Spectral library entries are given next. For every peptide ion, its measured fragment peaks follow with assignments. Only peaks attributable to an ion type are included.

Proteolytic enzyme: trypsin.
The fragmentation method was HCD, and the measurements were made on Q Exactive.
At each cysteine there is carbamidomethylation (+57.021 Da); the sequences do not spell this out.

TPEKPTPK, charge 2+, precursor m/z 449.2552
70.066 , 29 = imm(P);
74.061 , 20 = a1;
84.045 , 7 = imm(E-H2O);
84.081 , 13 = imm(K-NH3);
102.055 , 2 = imm(E);
129.102 , 22 = y1-H2O;
130.086 , 2 = y1-NH3;
147.112 , 8 = y1;
171.112 , 22 = a2;
181.097 , 2 = b2-H2O;
199.107 , 20 = b2;
226.155 , 9 = y2-H2O;
227.103 , 6 = internal-PE;
244.165 , 25 = y2;
310.141 , 4 = b3-H2O;
327.203 , 1 = y3-H2O;
328.149 , 6 = b3;
341.201 , 4 = y6-H2O^2+;
345.216 , 1 = y3;
350.207 , 2 = y6^2+;
355.198 , 7 = internal-PEK;
367.196 , 4 = b7-H2O^2+;
376.206 , 3 = b7^2+;
389.726 , 23 = y7-H2O^2+;
398.731 , 100 = y7^2+;
424.256 , 9 = y4-H2O;
440.250 , 33 = precursor-H2O^2+;
442.264 , 12 = y4;
456.242 , 6 = b4;
552.347 , 2 = y5-H2O;
553.295 , 2 = b5;
570.362 , 13 = y5;
636.336 , 4 = b6-H2O;
654.341 , 6 = b6;
681.391 , 4 = y6-H2O;
699.402 , 16 = y6;
778.451 , 1 = y7-H2O;
796.453 , 7 = y7
Confidence: 0.99

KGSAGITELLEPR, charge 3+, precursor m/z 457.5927
102.055 , 35 = imm(E);
112.087 , 20 = imm(R-NH3);
158.093 , 11 = y1-NH3;
175.119 , 100 = y1;
255.144 , 12 = b3-H2O;
272.171 , 97 = y2;
299.172 , 11 = b7-H2O^2+;
383.205 , 16 = b5-H2O;
401.214 , 46 = b5;
514.297 , 95 = b6;
597.334 , 19 = b7-H2O;
615.343 , 14 = b7;
627.382 , 45 = y5;
726.375 , 12 = b8-H2O;
744.386 , 44 = b8;
756.426 , 13 = y6;
857.465 , 15 = b9
Confidence: 0.99

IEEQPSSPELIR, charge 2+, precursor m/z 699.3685
101.071 , 6 = imm(Q);
102.055 , 6 = imm(E);
175.119 , 14 = y1;
185.092 , 3 = internal-PS;
215.139 , 23 = a2;
240.098 , 13 = internal-EQ-H2O;
241.081 , 8 = internal-EE-H2O;
243.134 , 37 = b2;
258.107 , 12 = internal-EQ;
259.091 , 4 = internal-EE;
288.203 , 3 = y2;
369.140 , 5 = internal-EEQ-H2O;
372.177 , 14 = b3;
387.150 , 5 = internal-EEQ;
449.753 , 12 = y8^2+;
500.233 , 6 = b4;
504.778 , 7 = y9-H2O^2+;
627.383 , 13 = y5;
714.421 , 5 = y6;
801.446 , 7 = y7;
898.499 , 100 = y8;
1009.530 , 4 = y9-NH3;
1026.561 , 7 = y9;
1155.600 , 10 = y10
Confidence: 0.99